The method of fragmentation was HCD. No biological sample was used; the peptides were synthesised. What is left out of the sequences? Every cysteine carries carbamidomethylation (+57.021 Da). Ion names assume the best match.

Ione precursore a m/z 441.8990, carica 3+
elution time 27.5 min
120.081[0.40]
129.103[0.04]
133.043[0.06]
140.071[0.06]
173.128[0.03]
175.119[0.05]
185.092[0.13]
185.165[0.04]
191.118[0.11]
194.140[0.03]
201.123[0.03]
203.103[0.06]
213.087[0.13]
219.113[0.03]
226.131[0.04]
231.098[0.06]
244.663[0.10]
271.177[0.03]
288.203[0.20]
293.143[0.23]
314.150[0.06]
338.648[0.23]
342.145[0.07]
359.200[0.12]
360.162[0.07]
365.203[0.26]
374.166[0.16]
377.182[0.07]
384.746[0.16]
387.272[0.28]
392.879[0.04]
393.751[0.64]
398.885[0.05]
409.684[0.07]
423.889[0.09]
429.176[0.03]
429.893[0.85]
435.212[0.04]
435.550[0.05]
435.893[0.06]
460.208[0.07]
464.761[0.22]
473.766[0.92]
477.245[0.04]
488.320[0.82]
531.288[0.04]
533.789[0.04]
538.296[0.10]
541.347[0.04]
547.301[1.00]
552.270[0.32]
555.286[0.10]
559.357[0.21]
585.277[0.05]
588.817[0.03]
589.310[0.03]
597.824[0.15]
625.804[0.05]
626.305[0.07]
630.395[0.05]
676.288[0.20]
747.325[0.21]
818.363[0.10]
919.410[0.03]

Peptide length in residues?
It has 11 residues.

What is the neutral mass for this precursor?
Result 1322.675 Da; calc: (m/z − 1.00728) × 3.

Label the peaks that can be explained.
120.081: immonium F, 133.043: immonium C(cam), 173.128: internal TV-CO, 175.119: y_1, 194.140: y_3^2+, 201.123: internal TV, 203.103: a_2, 213.087: b_2-H2O, 231.098: b_2, 244.663: y_4^2+, 271.177: y_2-NH3, 288.203: y_2, 338.648: b_5-H2O^2+, 365.203: y_9^3+, 374.166: b_6-H2O^2+, 384.746: y_7-H2O^2+, 387.272: y_3, 393.751: y_7^2+, 398.885: y_10^3+, 409.684: b_7-H2O^2+, 435.893: parent-H2O^3+, 460.208: b_8-H2O^2+, 464.761: y_8-H2O^2+, 473.766: y_8^2+, 488.320: y_4, 538.296: y_9-H2O^2+, 541.347: y_5-H2O, 547.301: y_9^2+, 559.357: y_5, 588.817: y_10-H2O^2+, 589.310: y_10-NH3^2+, 597.824: y_10^2+, 630.395: y_6, 676.288: b_5-H2O, 747.325: b_6-H2O, 818.363: b_7-H2O, 919.410: b_8-H2O

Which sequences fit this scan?
ETFCRAATVLR
Conf.: 99%